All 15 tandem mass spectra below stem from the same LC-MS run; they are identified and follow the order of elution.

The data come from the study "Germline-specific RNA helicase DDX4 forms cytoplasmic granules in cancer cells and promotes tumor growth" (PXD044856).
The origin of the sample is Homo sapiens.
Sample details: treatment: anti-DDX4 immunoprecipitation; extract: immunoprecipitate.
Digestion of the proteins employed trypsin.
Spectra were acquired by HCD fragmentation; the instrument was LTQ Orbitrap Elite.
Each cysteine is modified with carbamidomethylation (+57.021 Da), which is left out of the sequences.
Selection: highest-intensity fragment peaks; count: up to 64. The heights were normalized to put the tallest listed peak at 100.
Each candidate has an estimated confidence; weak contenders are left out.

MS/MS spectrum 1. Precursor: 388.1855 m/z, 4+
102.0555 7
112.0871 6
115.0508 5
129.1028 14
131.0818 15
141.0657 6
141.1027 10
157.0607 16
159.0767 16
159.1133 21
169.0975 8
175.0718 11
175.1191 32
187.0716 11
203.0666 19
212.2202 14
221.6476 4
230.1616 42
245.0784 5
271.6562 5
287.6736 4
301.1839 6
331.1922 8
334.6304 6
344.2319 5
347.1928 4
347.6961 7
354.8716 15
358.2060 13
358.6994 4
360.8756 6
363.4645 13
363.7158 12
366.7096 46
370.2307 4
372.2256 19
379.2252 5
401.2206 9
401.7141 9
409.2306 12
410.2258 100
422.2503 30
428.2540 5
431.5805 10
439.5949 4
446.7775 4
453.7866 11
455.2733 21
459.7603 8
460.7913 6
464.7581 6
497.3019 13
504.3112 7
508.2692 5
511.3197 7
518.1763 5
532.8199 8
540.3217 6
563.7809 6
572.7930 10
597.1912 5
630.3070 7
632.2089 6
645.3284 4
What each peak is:
y1 +R: 175.1191
y3++ +KR: 230.1616
y4++ +D: 287.6736
y5++ +S: 331.1922
y6++ +A: 366.7096
y7++ +S: 410.2258
y8++ +V: 459.7603
b2 +SD: 203.0666
b5 +ADE: 518.1763
y3-NH3++: 221.6476
y7-H2O++: 401.2206
y7-NH3++: 401.7141
y9-NH3++: 508.2692
y10-NH3++: 572.7930
y11-NH3++: 630.3070
a2: 175.0718
int SA-CO: 131.0818
int SA-H2O: 141.0657
int SA: 159.0767
int DA: 187.0716
int DE: 245.0784
immonium E: 102.0555
immonium R-NH3: 112.0871
ID: SDADENVSASDKRR
Reliability: 0.99
Close rivals: none close

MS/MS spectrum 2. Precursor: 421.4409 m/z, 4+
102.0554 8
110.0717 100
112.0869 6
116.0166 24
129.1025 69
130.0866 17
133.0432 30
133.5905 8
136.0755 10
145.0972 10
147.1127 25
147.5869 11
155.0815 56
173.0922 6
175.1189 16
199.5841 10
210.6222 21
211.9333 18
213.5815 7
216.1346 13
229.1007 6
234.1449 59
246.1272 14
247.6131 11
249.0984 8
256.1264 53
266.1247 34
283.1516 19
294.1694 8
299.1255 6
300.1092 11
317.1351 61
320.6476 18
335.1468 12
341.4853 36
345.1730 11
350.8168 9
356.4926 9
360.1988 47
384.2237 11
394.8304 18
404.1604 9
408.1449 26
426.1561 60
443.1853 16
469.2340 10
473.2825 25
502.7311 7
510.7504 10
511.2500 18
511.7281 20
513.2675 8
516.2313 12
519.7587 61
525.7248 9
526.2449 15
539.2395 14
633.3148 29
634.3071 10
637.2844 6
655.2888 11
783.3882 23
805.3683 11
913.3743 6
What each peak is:
y1 +R: 175.1189
y3 +GQ: 360.1988
y4 +I: 473.2825
y5 +C: 633.3148
y8++ +CTH: 516.2313
b2 +HR: 294.1694
b2++: 147.5869
b7: 913.3743
b8++ +H: 525.7248
b8+++: 350.8168
b9+++ +C: 404.1604
immonium H: 110.0717
immonium R-NH3: 112.0869
immonium C(cam): 133.0432
ID: HRPCTCTHCIGQR
Reliability: 0.99
Close rivals: none close

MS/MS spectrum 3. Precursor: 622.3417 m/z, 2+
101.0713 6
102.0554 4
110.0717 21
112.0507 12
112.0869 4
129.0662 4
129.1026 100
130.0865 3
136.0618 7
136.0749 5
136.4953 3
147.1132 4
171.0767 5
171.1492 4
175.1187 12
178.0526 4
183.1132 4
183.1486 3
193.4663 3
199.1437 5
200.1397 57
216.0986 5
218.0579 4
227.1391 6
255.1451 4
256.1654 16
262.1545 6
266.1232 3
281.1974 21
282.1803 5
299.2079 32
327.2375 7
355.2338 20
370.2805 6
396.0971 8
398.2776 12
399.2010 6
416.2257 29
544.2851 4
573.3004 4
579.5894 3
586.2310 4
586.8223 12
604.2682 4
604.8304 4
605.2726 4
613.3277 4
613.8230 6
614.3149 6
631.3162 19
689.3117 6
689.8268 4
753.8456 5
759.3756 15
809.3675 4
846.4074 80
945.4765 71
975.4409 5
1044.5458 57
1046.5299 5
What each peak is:
y1 +R: 175.1187
y2 +S: 262.1545
y4 +PG: 416.2257
y5 +Q: 544.2851
y6 +S: 631.3162
y7 +Q: 759.3756
y8 +S: 846.4074
y9 +V: 945.4765
y10 +V: 1044.5458
y11++ +K: 586.8223
b2 +AK: 200.1397
b3 +V: 299.2079
b4 +V: 398.2776
y4-NH3: 399.2010
b2-NH3: 183.1132
b3-H2O: 281.1974
b3-NH3: 282.1803
a4: 370.2805
prec-NH3++: 613.8230
int VV-CO: 171.1492
int VV: 199.1437
int SQ: 216.0986
int KVV: 327.2375
immonium Q: 101.0713
immonium R-NH3: 112.0869
ID: AKVVSQSQPGSR
Reliability: 0.99
Close rivals: none close

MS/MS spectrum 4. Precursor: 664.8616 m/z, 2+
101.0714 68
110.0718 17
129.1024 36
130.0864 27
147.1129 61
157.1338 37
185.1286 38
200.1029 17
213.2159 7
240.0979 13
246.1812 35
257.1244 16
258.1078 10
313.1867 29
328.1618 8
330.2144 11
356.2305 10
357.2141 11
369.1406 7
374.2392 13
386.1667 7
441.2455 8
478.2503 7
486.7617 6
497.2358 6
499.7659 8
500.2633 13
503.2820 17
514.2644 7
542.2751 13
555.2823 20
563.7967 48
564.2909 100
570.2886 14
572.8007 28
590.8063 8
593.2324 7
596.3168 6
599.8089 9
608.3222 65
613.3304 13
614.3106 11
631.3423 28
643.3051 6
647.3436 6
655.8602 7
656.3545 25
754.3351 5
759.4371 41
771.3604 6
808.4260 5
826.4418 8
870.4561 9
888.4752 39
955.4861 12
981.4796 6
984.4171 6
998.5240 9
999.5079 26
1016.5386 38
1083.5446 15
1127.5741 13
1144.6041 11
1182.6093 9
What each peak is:
y1 +K: 147.1129
y2 +V: 246.1812
y3 +Q: 374.2392
y4 +E: 503.2820
y5 +Q: 631.3423
y6 +K: 759.4371
y7 +E: 888.4752
y8 +Q: 1016.5386
y9 +Q: 1144.6041
y9++: 572.8007
y10++ +A: 608.3222
b2 +LA: 185.1286
b3 +Q: 313.1867
b4 +Q: 441.2455
b5 +E: 570.2886
b7 +KQ: 826.4418
b8 +E: 955.4861
b8++: 478.2503
b9 +Q: 1083.5446
b9++: 542.2751
b10 +V: 1182.6093
y1-H2O: 129.1024
y1-NH3: 130.0864
y3-H2O: 356.2305
y3-NH3: 357.2141
y5-H2O: 613.3304
y5-NH3: 614.3106
y8-H2O: 998.5240
y8-NH3: 999.5079
y8-H2O++: 499.7659
y8-NH3++: 500.2633
y9-NH3: 1127.5741
y9-H2O++: 563.7967
y9-NH3++: 564.2909
y10-NH3++: 599.8089
b7-H2O: 808.4260
a2: 157.1338
prec-H2O++: 655.8602
prec-NH3++: 656.3545
int AQ: 200.1029
int QE-H2O: 240.0979
int QQ: 257.1244
int QE: 258.1078
int AQQ: 328.1618
int QQE: 386.1667
int QQEK: 514.2644
immonium Q: 101.0714
ID: LAQQEKQEQVK
Reliability: 0.99
Close rivals: none close

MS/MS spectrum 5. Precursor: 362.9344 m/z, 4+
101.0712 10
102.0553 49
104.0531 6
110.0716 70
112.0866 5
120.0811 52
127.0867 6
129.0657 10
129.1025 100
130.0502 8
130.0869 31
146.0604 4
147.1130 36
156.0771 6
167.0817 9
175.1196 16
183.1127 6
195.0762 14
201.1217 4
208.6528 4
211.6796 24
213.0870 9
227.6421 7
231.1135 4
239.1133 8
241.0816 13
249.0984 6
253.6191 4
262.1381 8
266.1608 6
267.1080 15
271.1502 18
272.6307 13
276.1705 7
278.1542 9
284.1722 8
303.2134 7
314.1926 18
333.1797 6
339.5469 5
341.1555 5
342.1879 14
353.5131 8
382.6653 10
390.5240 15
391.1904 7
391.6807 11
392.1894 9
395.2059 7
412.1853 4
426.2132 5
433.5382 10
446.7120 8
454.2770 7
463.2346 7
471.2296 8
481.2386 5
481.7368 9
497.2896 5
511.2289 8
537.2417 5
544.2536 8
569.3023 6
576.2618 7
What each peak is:
y1 +K: 147.1130
y2 +H: 284.1722
y4 +GL: 454.2770
y4++: 227.6421
y5 +D: 569.3023
b3 +KEH: 395.2059
b4++ +Q: 262.1381
y1-H2O: 129.1025
y1-NH3: 130.0869
y2-H2O: 266.1608
b4-NH3++: 253.6191
b6-NH3++: 382.6653
immonium Q: 101.0712
immonium E: 102.0553
immonium H: 110.0716
ID: KEHQEEVDGLHK
Reliability: 0.99
Close rivals: none close

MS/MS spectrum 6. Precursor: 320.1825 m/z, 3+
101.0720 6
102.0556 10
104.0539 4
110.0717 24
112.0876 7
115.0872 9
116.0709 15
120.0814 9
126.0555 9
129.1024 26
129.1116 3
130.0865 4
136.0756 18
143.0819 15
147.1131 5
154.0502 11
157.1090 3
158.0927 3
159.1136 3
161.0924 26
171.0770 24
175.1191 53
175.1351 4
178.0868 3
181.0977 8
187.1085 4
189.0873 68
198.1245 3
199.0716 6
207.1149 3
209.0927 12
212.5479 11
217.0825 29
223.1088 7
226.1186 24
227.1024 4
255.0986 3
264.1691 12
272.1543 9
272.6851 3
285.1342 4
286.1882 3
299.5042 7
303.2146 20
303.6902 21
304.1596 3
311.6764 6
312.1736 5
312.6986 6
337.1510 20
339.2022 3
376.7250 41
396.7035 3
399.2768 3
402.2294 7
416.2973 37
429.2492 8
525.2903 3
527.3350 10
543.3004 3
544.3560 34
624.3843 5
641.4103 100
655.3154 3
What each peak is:
y1 +R: 175.1191
y2 +K: 303.2146
y3 +L: 416.2973
y4 +Q: 544.3560
y4++: 272.6851
y5 +P: 641.4103
y7++ +SE: 429.2492
b2 +TS: 189.0873
y1-H2O: 157.1090
y1-NH3: 158.0927
y2-NH3: 286.1882
y3-NH3: 399.2768
y4-NH3: 527.3350
y4-NH3++: 264.1691
y5-NH3: 624.3843
y5-NH3++: 312.6986
y6-H2O++: 376.7250
b2-H2O: 171.0770
a2: 161.0924
int PQ-CO: 198.1245
int SE-H2O: 199.0716
int EP-H2O: 209.0927
int SE: 217.0825
int PQ: 226.1186
int EP: 227.1024
int PQL: 339.2022
immonium Q: 101.0720
immonium E: 102.0556
immonium R-NH3: 112.0876
ID: TSEPQLKR
Reliability: 0.99
Close rivals: none close

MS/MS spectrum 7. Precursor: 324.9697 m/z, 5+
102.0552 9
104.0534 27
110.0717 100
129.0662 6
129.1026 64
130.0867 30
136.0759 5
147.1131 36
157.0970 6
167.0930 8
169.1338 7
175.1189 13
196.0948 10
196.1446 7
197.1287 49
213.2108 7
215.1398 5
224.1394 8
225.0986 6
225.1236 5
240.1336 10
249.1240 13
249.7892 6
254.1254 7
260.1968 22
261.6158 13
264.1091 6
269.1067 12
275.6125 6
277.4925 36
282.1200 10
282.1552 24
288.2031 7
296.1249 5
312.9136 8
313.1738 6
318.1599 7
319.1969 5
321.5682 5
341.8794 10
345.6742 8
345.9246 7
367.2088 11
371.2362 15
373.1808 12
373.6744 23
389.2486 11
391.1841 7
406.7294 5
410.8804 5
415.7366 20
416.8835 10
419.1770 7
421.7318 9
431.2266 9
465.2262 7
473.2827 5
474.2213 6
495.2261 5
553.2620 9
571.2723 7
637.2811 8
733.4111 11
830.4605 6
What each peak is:
y1 +K: 147.1131
y2 +I: 260.1968
y6: 733.4111
y6++: 367.2088
y7 +P: 830.4605
y7++: 415.7366
y7+++: 277.4925
y11+++: 416.8835
y1-H2O: 129.1026
y1-NH3: 130.0867
y7-H2O++: 406.7294
b2-H2O: 224.1394
b2-NH3: 225.1236
b6-NH3: 637.2811
prec-NH3^5: 321.5682
int HS: 225.0986
int HSG-H2O: 264.1091
int MH: 269.1067
int HSG: 282.1200
int HSGH: 419.1770
int SEKE: 474.2213
int PSEKE: 571.2723
immonium E: 102.0552
immonium M: 104.0534
immonium H: 110.0717
ID: QLMHSGHPSEKEIK
Reliability: 0.90
Close rivals: none close

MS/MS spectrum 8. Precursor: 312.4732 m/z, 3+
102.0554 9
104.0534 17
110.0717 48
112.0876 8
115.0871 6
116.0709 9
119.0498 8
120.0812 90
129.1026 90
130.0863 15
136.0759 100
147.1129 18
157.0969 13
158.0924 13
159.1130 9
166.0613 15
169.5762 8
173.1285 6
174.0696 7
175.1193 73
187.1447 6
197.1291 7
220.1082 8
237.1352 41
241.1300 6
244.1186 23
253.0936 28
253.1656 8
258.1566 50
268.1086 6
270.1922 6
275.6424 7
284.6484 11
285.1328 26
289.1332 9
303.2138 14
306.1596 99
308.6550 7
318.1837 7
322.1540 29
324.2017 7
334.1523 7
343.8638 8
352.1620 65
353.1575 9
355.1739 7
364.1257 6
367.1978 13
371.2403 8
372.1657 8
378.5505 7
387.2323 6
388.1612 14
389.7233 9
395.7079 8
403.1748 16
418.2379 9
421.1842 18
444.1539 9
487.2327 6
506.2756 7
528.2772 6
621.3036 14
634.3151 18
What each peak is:
y1 +R: 175.1193
y2 +M: 306.1596
y3 +D: 421.1842
b2 +VH: 237.1352
b3 +D: 352.1620
y1-NH3: 158.0924
y2-NH3: 289.1332
y3-H2O: 403.1748
b3-H2O: 334.1523
int HD: 253.0936
immonium M: 104.0534
immonium H: 110.0717
immonium R-NH3: 112.0876
immonium Y: 136.0759
ID: VHDYDMR
Reliability: 0.95
Close rivals: none close

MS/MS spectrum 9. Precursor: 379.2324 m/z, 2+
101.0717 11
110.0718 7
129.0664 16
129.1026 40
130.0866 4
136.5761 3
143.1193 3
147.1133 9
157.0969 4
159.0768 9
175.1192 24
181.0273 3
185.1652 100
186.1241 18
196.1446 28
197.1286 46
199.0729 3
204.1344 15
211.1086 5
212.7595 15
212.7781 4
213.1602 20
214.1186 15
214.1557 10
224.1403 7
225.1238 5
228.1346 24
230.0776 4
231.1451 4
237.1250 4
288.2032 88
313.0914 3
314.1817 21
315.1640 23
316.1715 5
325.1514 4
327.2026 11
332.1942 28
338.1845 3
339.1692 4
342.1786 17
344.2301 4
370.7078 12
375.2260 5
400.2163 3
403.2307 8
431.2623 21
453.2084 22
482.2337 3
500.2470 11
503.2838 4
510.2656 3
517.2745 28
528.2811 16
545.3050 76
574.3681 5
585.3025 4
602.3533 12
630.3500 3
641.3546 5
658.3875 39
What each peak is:
y1 +K: 147.1133
y2 +G: 204.1344
y3 +Q: 332.1942
y4 +V: 431.2623
y5 +N: 545.3050
y6 +L: 658.3875
b2 +VL: 213.1602
b3 +N: 327.2026
y1-H2O: 129.1026
y1-NH3: 130.0866
y2-H2O: 186.1241
y3-H2O: 314.1817
y3-NH3: 315.1640
y5-NH3: 528.2811
a2: 185.1652
int NVQ: 342.1786
immonium Q: 101.0717
ID: VLNVQGK
Reliability: 0.99
Close rivals: none close

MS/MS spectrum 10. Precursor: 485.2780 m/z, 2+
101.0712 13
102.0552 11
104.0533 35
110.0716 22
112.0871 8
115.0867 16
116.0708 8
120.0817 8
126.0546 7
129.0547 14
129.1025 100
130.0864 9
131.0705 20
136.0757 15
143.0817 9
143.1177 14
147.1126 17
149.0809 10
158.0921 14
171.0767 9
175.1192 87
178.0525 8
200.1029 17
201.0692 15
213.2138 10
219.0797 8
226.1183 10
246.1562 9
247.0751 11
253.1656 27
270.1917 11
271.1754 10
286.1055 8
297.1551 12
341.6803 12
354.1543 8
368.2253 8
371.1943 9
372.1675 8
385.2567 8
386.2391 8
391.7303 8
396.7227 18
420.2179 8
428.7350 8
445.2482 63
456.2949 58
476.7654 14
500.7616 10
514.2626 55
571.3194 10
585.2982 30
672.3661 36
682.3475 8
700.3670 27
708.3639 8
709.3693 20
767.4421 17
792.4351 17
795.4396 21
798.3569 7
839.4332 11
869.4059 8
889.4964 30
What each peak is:
y1 +R: 175.1192
y3 +PL: 385.2567
y4 +A: 456.2949
y5 +D: 571.3194
y6 +E: 700.3670
y7++ +R: 428.7350
b2 +LR: 270.1917
b4 +ED: 514.2626
b5 +A: 585.2982
b6 +P: 682.3475
b6++: 341.6803
b7 +L: 795.4396
y1-NH3: 158.0921
y2-NH3: 271.1754
y3-NH3: 368.2253
y7-NH3: 839.4332
y7-NH3++: 420.2179
b2-NH3: 253.1656
a7: 767.4421
prec-NH3++: 476.7654
immonium E: 102.0552
immonium R-NH3: 112.0871
ID: LREDAPLR
Reliability: 0.99
Close rivals: none close

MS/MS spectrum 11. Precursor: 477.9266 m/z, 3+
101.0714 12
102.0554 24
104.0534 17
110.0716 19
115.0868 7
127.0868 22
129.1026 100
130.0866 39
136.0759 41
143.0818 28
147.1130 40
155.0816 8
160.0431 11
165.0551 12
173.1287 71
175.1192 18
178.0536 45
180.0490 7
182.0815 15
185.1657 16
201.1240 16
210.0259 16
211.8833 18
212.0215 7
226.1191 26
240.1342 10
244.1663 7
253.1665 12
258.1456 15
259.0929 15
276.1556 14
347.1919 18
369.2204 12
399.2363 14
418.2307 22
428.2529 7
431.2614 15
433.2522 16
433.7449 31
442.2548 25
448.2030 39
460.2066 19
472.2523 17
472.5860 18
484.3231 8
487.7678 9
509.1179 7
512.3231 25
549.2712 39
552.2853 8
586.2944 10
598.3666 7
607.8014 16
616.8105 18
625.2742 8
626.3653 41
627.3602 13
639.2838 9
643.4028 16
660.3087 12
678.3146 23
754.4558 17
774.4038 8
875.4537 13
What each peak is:
y1 +K: 147.1130
y2 +E: 276.1556
y3 +A: 347.1919
y4 +A: 418.2307
y5 +M: 549.2712
y6 +E: 678.3146
b3 +LRE: 399.2363
b4 +L: 512.3231
b5 +N: 626.3653
b6 +K: 754.4558
b7++ +E: 442.2548
y1-H2O: 129.1026
y1-NH3: 130.0866
y2-H2O: 258.1456
y6-H2O: 660.3087
b2-NH3: 253.1665
b2-NH3++: 127.0868
b6-NH3++: 369.2204
b7-H2O++: 433.2522
b7-NH3++: 433.7449
a4: 484.3231
a5: 598.3666
prec-NH3+++: 472.2523
immonium E: 102.0554
immonium M: 104.0534
prec-NH3+++ iso1: 472.5860
ID: LRELNKEMAAEK
Reliability: 0.99
Close rivals: none close

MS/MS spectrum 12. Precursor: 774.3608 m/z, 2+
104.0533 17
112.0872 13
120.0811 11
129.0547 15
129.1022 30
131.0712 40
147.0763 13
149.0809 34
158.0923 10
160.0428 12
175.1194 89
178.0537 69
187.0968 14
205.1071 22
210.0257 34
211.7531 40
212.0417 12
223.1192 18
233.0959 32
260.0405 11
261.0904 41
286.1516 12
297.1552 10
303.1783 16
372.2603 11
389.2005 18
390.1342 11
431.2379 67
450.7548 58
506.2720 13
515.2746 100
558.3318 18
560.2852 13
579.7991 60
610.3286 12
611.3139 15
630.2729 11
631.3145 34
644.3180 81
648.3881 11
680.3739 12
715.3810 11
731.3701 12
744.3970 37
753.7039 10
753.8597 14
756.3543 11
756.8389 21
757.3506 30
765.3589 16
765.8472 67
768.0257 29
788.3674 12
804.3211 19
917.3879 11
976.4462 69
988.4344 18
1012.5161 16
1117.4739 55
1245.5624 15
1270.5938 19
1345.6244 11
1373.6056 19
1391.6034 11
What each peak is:
y1 +R: 175.1194
y2 +Q: 303.1783
y3 +Q: 431.2379
y4 +E: 560.2852
y5 +A: 631.3145
y6 +L: 744.3970
y7++ +R: 450.7548
y8++ +E: 515.2746
y9++ +E: 579.7991
y10++ +E: 644.3180
b2 +ME: 261.0904
b3 +E: 390.1342
b6 +EER: 804.3211
b8 +LA: 988.4344
b9 +E: 1117.4739
b10 +Q: 1245.5624
b11 +Q: 1373.6056
y1-NH3: 158.0923
y2-NH3: 286.1516
y8-NH3: 1012.5161
y8-H2O++: 506.2720
y10-NH3: 1270.5938
a2: 233.0959
prec-H2O++: 765.3589
prec-NH3++: 765.8472
immonium M: 104.0533
immonium R-NH3: 112.0872
ID: MEEEERLAEQQR
Reliability: 0.99
Close rivals: none close

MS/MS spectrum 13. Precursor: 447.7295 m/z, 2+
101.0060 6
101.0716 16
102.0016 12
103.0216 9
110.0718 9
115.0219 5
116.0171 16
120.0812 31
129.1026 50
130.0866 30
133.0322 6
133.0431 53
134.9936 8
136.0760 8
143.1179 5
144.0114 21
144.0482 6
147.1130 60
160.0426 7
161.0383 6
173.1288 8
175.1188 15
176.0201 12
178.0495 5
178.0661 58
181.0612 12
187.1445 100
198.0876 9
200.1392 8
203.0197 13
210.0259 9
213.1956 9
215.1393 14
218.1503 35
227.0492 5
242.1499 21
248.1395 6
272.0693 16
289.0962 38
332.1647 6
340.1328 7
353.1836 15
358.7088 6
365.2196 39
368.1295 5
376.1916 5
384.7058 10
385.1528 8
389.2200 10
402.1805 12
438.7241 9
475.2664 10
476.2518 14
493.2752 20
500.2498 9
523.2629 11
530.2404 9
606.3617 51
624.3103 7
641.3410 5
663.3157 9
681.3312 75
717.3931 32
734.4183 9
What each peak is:
y1 +K: 147.1130
y2 +A: 218.1503
y3 +F: 365.2196
y4 +Q: 493.2752
y5 +L: 606.3617
y6 +Q: 734.4183
b2 +CQ: 289.0962
b3 +L: 402.1805
b4 +Q: 530.2404
y1-H2O: 129.1026
y1-NH3: 130.0866
y2-H2O: 200.1392
y4-H2O: 475.2664
y4-NH3: 476.2518
y6-NH3: 717.3931
b2-NH3: 272.0693
b3-NH3: 385.1528
a1: 133.0431
prec-H2O++: 438.7241
int QL: 242.1499
int LQF: 389.2200
immonium Q: 101.0716
immonium F: 120.0812
ID: CQLQFAK
Reliability: 0.99
Close rivals: none close

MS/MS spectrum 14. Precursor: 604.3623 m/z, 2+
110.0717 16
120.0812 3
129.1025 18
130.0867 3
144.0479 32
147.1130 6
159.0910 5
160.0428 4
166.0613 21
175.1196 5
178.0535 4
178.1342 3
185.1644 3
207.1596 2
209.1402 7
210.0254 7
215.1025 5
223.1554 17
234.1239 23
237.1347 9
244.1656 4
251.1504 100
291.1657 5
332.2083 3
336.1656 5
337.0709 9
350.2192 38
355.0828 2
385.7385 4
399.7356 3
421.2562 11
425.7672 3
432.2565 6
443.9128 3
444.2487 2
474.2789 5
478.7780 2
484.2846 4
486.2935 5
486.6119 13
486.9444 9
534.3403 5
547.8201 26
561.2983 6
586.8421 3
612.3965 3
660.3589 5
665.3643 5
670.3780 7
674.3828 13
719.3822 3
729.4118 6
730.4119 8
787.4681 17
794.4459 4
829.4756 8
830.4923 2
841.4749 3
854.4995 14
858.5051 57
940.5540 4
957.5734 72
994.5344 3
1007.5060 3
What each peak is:
y1 +K: 147.1130
y3 +RE: 432.2565
y4 +E: 561.2983
y5 +L: 674.3828
y6 +I: 787.4681
y7 +A: 858.5051
y8 +V: 957.5734
y9++ +H: 547.8201
b2 +LH: 251.1504
b3 +V: 350.2192
b4 +A: 421.2562
b5 +I: 534.3403
y1-H2O: 129.1025
y1-NH3: 130.0867
y7-NH3: 841.4749
y8-NH3: 940.5540
b3-H2O: 332.2083
a2: 223.1554
int HV-CO: 209.1402
int HV: 237.1347
immonium H: 110.0717
ID: LHVAILEREK
Reliability: 0.99
Close rivals: none close

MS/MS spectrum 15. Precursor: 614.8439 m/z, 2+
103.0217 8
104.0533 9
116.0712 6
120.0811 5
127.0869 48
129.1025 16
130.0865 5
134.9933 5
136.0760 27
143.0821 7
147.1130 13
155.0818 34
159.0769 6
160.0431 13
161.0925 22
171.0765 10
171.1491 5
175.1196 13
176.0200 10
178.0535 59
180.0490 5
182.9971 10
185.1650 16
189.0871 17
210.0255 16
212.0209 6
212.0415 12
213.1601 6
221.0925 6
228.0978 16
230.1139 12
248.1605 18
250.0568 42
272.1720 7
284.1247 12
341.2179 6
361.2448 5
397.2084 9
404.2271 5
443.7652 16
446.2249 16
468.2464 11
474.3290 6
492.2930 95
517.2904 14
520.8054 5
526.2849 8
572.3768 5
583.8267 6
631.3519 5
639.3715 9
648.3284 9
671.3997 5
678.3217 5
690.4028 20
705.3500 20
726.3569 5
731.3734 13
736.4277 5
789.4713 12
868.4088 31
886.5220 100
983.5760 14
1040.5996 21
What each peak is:
y1 +R: 175.1196
y5: 671.3997
b2 +SA: 159.0769
b3 +A: 230.1139
b7: 705.3500
immonium F: 120.0811
ID: SAALSQFVIHR
Reliability: 0.90
Close rivals: none close